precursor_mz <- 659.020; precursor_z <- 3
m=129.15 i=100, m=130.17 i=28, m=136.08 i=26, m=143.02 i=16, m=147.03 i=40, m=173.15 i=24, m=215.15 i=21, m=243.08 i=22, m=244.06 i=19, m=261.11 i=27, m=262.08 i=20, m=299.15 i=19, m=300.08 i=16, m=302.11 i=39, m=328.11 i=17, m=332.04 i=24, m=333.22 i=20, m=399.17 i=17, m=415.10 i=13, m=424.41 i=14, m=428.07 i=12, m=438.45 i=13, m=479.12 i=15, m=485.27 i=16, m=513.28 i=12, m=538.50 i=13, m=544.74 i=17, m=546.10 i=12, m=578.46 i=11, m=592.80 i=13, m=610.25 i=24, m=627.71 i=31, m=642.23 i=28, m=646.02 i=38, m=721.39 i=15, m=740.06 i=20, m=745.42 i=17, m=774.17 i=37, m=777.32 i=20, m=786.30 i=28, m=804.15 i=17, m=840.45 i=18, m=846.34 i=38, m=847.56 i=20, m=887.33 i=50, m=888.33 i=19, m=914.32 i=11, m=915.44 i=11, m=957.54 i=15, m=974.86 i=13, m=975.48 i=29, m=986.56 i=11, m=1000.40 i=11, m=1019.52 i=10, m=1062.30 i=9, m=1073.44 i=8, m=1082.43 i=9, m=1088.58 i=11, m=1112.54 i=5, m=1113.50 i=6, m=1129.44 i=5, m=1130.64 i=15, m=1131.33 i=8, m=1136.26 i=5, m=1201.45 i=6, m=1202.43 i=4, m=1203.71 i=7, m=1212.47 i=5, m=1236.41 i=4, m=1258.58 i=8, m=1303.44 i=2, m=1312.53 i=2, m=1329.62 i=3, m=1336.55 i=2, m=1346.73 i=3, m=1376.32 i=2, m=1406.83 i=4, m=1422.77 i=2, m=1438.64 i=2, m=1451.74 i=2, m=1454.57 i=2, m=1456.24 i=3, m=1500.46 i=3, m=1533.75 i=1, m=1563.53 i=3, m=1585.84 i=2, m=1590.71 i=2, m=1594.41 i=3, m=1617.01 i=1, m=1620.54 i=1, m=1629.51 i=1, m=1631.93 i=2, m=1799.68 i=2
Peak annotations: y1 at 147.03, b2-NH3 at 243.08, y8-H2O++ at 479.12, y9++ at 544.74, b16+++ or y16-H2O+++ at 610.25, y6 at 745.42, b7 at 774.17, y7 at 846.34, b8 at 887.33, b8 iso1 at 888.33, y8 at 975.48, b9 at 1000.40, y9 at 1088.58, b10-NH3 at 1112.54, b10 at 1129.44, y10 at 1201.45, y10 iso1 at 1202.43, b11-H2O at 1212.47, y11 at 1258.58, b12-NH3 at 1312.53, b12 at 1329.62
Leading candidate: KMDENVGLLETVEELKK (99%)
Modified residues: none | Elemental formula: C85H147N21O30S | Calculated mass: 1974.0343 Da | Share of listed intensity explained: 27% | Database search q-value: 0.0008 | Protein match: Myosin-9 (myh9.S, A0A1L8GGP5) | Residues: 1372-1388 | Neutral mass: 1974.038 Da

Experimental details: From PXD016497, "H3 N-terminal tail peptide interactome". The sample was prepared from Xenopus laevis. The sample: material: egg extract; extract: biotinylated H3.3 N-terminal tail peptide pull-down, streptavidin beads. Proteins were subjected to digestion with trypsin. The instrument was Orbitrap Fusion, and the fragmentation method was HCD. Low-resolution MS/MS; allow 0.5 m/z on fragment masses.